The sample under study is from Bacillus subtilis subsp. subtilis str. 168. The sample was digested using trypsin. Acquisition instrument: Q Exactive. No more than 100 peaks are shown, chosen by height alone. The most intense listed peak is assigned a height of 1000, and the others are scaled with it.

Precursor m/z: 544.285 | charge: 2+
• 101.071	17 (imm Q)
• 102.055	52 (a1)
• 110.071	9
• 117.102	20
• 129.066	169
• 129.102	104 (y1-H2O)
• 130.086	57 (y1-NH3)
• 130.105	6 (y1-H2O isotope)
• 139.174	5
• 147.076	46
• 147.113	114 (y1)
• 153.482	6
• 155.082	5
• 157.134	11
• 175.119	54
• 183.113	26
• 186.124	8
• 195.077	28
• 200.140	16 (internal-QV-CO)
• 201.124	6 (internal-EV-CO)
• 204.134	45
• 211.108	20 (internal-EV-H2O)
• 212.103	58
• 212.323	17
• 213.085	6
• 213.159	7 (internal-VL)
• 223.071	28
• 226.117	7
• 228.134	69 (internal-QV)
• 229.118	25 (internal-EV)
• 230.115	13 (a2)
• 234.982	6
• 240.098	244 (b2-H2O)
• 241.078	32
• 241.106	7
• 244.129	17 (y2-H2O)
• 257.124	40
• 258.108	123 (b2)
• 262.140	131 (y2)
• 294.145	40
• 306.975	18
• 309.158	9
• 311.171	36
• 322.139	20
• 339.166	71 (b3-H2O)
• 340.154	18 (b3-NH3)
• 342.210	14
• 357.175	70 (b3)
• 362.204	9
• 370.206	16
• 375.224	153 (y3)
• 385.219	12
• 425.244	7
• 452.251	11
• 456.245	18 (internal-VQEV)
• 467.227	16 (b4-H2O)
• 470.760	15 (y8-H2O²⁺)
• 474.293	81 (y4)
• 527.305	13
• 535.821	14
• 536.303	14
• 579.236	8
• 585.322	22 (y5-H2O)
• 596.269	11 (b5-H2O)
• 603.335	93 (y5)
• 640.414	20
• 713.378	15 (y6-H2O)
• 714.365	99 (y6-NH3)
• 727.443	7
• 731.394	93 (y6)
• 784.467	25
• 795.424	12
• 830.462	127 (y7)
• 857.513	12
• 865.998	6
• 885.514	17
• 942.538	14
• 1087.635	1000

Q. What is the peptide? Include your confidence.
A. EQVQEVLDK
Assignment confidence: secure

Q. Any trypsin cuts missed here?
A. None.

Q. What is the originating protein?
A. Putative nitrogen fixation protein YutI (yutI, O32119), residues 41 to 49 (not unique: other genes encoding it, 1).